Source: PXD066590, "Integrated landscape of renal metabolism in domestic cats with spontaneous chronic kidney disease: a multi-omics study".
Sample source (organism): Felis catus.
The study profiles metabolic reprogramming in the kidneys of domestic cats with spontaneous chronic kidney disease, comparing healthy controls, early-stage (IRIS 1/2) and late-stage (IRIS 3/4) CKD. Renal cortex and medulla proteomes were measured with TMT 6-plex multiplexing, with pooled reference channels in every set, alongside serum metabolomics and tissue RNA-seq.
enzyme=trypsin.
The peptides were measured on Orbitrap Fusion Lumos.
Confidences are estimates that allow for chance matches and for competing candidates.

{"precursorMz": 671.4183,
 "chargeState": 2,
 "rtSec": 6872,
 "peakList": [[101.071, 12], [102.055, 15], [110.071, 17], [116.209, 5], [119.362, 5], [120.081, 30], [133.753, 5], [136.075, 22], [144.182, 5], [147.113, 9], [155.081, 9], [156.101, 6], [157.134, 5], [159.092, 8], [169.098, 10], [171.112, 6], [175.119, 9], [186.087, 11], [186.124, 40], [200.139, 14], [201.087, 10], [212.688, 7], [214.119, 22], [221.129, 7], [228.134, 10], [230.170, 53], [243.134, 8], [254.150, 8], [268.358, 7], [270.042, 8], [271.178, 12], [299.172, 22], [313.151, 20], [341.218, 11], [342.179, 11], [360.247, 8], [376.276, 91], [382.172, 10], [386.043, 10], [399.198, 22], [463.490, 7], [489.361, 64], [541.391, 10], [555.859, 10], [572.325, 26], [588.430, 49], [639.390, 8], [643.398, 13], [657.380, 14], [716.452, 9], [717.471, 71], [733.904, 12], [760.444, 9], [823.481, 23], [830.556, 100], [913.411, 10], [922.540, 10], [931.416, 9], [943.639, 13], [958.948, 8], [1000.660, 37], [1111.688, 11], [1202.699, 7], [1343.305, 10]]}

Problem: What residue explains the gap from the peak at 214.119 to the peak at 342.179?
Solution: The gap amounts to 128.060; the matching residue is glutamine (Q) at residue mass 128.059.

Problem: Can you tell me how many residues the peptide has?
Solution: 10 residues in total.

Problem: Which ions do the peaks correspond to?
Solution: y(1) +K(tmt) (376.276); y(2) +L (489.361); y(3) +V (588.430); y(4) +E (717.471); y(5) +I (830.556); y(6) +I (943.639); y(7) +G (1000.660); b(2) +NV (214.119); b(3) +Q (342.179); b(4) +G (399.198); y(8)-NH3 (1111.688); y(8)-H2O 2+ (555.859); b(4)-NH3 (382.172); a(2) (186.124); GI internal (171.112); QG internal (186.087); VQ-CO internal (200.139); VQ internal (228.134); IE internal (243.134); QGI internal (299.172); Q immonium (101.071); E immonium (102.055); tag ion (230.170)

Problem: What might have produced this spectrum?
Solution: NVQGIIEVLK(tmt) (confidence 0.99)

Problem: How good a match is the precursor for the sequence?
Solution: The m/z calculates to 671.4188, so the error is -0.7 ppm.

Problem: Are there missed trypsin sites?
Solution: Zero missed sites.

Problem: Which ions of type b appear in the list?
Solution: b2, b3 and b4.

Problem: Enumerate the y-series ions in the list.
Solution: y1, y2, y3, y4, y5, y6 and y7.